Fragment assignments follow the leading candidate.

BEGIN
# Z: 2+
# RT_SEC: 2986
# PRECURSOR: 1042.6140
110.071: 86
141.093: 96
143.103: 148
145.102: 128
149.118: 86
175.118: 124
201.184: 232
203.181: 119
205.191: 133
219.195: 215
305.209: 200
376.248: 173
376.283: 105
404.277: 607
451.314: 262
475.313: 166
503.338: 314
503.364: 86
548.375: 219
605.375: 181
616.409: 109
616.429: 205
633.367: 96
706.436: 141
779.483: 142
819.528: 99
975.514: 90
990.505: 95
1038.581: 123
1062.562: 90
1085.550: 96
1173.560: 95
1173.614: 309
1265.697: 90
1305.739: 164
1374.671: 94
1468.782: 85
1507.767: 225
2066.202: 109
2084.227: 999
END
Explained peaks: y1 +K(+304.21) (451.314) | y2 +P (548.375) | y3 +G (605.375) | y4 +T (706.436) | y5 +L (819.528) | y10 (1305.739) | y11 +Y (1468.782) | b1 +(+304.21)-V (404.277) | b2 +V (503.338) | b3 +I (616.429) | b4 +Y (779.483) | b7 +GMA (1038.581) | b9 +NL (1265.697) | a1 (376.283) | p (2084.227) | tag ion (305.209)
Sequence: (+304.21)-VVIYGMANLLTGPK(+304.21) 99%
PTMs: an iTRAQ 8-plex tag on the N-terminus and an iTRAQ 8-plex tag on K14; Theoretical neutral mass: 2083.2325 Da; Precursor error: -9.1 ppm; Share of listed intensity explained: 55%; Backbone bonds with an ion: 10 of 13; Protein's organism: Felis catus

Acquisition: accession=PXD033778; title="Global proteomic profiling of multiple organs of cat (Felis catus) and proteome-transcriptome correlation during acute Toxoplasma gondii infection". The sample material stems from Felis catus. Recorded for this sample: time: 7 days post-infection. Digested with trypsin. The experiment used TripleTOF 5600 as its mass spectrometer.